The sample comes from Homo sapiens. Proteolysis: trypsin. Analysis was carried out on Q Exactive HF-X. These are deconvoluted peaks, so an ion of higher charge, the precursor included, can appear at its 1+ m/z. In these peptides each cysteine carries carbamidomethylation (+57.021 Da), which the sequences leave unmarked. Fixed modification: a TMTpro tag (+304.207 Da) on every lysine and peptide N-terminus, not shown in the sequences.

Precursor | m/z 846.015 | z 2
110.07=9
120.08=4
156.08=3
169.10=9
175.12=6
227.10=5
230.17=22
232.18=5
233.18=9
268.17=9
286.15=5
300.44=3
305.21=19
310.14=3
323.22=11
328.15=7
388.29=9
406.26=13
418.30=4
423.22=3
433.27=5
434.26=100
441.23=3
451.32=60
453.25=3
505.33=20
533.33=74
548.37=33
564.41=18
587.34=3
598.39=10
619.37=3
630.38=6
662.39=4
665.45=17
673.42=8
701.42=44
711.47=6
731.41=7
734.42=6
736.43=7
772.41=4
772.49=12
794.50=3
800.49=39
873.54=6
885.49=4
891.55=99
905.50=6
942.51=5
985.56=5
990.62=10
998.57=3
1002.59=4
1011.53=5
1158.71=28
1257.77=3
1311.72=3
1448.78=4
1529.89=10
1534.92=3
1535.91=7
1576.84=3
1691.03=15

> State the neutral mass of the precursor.
From (m/z − 1.00728) × 2 we get 1690.015 Da.

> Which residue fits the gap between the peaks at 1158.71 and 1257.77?
The residue matching the gap of 99.06 is valine (V), residue mass 99.07.

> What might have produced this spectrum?
EVPAVPETLK
How sure: very high, 99%

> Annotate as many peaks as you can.
b1	434.26
y5	891.55
b2	533.33
y1	451.32
b4	701.42
b5	800.49
y8	1158.71
a2	505.33
tag ion	305.21
y2	564.41
y3	665.45
parent	1691.03
a1	406.26
a5	772.49
y6	990.62
internal-VPA	268.17
internal-PA	169.10
a4	673.42
internal-PET	328.15
b3	630.38
y5-H2O	873.54
internal-PE	227.10
internal-PET-H2O	310.14
y9	1257.77
internal-PETL	441.23
y4	794.50

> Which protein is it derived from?
Large ribosomal subunit protein uL30 (RPL7, P18124), residues 10 to 19.

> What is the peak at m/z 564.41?
Peak m/z 564.41 -> y2: the last 2 residues (LK), charge 1+.

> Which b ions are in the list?
b1, b2, b3, b4 and b5.